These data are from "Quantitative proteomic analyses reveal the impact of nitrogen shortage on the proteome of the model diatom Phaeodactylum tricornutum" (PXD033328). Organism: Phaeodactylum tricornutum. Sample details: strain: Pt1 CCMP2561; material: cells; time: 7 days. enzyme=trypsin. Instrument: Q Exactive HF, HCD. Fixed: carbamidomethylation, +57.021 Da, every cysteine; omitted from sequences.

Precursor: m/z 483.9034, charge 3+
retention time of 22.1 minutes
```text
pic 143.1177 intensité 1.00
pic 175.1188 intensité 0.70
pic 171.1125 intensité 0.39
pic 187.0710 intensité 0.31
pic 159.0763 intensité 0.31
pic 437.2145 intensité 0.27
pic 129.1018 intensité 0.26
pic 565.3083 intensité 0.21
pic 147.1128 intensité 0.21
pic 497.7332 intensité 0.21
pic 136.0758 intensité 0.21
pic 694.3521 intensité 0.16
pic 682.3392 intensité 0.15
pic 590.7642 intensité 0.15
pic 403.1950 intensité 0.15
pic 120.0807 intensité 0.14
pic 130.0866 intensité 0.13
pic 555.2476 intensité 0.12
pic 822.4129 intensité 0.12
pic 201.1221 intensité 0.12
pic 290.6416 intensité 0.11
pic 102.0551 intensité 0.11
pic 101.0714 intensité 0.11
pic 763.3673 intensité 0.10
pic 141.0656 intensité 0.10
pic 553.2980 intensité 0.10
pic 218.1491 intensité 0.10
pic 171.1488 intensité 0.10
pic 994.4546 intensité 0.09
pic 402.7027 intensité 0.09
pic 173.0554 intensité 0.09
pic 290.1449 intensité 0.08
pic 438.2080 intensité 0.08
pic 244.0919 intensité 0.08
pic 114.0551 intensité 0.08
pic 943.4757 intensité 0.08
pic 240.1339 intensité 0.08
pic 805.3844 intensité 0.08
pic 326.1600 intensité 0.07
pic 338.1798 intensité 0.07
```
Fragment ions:
mz,ion
101.0714,imm(Q)
102.0551,imm(E)
120.0807,imm(F)
143.1177,a2
159.0763,int(AD-CO)
171.1125,b2
173.0554,int(DG)
175.1188,y1
187.0710,int(AD)
244.0919,int(DQ)
290.1449,y2
402.7027,y6-H2O++
403.1950,y6-NH3++
437.2145,y3
497.7332,y8++
555.2476,y9++
565.3083,y4
590.7642,y10++
694.3521,y5
805.3844,y6-NH3
822.4129,y6
994.4546,y8
Best match: GLVADGDQEKFDR (prob. 99%)
Modified residues: none
Elemental formula: C61H96N18O23
Monoisotopic mass: 1448.6896 Da
Error: -0.8 ppm
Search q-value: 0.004
Neutral mass: 1448.688 Da
Termini: one end was not made by the enzyme
Order not shown by the fragments: G1-L2, G6-D7